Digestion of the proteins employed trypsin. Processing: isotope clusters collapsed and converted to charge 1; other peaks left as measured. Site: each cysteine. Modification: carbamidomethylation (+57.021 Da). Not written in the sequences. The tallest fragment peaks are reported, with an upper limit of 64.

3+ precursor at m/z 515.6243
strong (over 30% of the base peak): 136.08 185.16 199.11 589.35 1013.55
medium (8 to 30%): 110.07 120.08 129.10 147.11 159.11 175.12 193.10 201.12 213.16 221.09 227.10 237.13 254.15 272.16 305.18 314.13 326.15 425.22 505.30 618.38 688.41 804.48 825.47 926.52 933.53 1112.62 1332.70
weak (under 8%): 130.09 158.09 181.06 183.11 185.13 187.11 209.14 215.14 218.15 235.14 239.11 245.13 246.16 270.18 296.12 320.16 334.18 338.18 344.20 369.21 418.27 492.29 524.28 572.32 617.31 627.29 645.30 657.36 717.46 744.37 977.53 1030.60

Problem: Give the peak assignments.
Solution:
- y1, 175.12
- y2, 246.16
- y4, 492.29
- y5, 589.35
- y6, 688.41
- y7, 825.47
- y8, 926.52
- y9, 1013.55
- y10, 1112.62
- y12, 1332.70
- b2, 213.16
- b3, 270.18
- y1-NH3, 158.09
- y5-NH3, 572.32
- a2, 185.16
- int. VS-CO, 159.11
- int. VS, 187.11
- int. GY-CO, 193.10
- int. HV-CO, 209.14
- int. GY, 221.09
- int. HV, 237.13
- int. TH, 239.11
- int. PF, 245.13
- int. GYV, 320.16
- int. STH, 326.15
- int. LGY, 334.18
- int. THV, 338.18
- int. VPF, 344.20
- int. VSTH, 425.22
- immonium H, 110.07
- immonium F, 120.08
- immonium Y, 136.08

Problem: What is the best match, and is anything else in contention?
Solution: VLGYVSTHVPFVAR (confidence 99%)

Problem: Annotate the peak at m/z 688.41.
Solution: The annotation at m/z 688.41 is y6, which stands for the last 6 residues (VPFVAR), charge 1+.